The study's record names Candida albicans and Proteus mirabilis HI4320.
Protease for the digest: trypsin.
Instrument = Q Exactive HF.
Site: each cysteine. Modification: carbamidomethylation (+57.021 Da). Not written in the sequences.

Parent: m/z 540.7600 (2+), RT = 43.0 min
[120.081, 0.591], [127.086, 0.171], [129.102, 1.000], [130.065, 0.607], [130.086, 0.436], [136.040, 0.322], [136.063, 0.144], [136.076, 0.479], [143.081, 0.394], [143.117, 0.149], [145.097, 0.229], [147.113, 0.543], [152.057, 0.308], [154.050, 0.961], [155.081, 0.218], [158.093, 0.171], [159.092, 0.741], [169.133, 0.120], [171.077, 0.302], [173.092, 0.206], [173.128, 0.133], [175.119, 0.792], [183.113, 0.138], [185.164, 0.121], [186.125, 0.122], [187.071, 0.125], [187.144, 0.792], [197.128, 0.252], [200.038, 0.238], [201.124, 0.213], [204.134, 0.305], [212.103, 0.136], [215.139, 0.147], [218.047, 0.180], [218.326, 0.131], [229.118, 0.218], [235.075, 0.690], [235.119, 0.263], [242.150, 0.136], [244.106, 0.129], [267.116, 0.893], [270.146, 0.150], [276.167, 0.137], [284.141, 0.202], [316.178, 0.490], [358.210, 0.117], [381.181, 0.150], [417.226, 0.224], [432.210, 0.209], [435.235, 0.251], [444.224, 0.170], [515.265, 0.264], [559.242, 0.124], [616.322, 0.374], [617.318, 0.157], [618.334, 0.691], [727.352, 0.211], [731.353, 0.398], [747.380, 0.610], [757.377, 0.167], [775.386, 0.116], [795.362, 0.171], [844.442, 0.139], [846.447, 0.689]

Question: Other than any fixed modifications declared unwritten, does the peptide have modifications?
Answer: Yes: oxidation on M2.

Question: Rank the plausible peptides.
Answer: SM(+15.99)VEGWVTR [0.99]

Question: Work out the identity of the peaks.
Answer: 175.119: y1, 276.167: y2, 618.334: y5, 747.380: y6, 846.447: y7, 235.075: b2, 158.093: y1-NH3, 358.210: y3-NH3, 171.077: b2-CH4SO, 270.146: b3-CH4SO, 444.224: internal GWVT, 159.092: immonium W

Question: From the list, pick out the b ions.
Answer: b2.

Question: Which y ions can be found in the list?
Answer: y1, y2, y5, y6 and y7.